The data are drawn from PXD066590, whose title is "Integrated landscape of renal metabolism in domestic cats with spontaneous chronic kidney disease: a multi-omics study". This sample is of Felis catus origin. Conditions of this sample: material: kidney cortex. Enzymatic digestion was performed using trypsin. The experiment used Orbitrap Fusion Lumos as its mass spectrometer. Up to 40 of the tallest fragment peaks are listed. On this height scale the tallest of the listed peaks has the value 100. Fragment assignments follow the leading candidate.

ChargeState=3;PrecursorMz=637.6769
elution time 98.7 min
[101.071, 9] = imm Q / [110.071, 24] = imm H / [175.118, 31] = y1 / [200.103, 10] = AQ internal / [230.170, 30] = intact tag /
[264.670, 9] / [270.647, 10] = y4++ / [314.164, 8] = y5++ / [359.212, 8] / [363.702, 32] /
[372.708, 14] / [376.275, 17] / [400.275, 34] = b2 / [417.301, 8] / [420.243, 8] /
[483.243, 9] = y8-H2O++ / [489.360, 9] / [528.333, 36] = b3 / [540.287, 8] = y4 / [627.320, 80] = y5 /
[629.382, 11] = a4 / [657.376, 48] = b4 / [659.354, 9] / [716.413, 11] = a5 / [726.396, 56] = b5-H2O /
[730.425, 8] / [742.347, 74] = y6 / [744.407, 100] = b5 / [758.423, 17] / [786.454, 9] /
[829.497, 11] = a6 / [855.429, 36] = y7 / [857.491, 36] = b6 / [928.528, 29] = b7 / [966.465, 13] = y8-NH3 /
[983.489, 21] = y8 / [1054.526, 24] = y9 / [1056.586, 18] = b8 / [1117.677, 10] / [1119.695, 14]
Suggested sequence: (tmt)-GLQESLAQLN(deam)SHLDR
ID confidence: 99%
Mods: a TMT 6/10/11-plex tag on the N-terminus and deamidation on N10; Calculated monoisotopic mass: 1910.0060 Da; Error: +1.5 ppm; Bonds covered: 11 of 14; Organism: Felis catus; Observed mass: 1910.009 Da; Residues the ladder does not order: G1-L2, H12-D14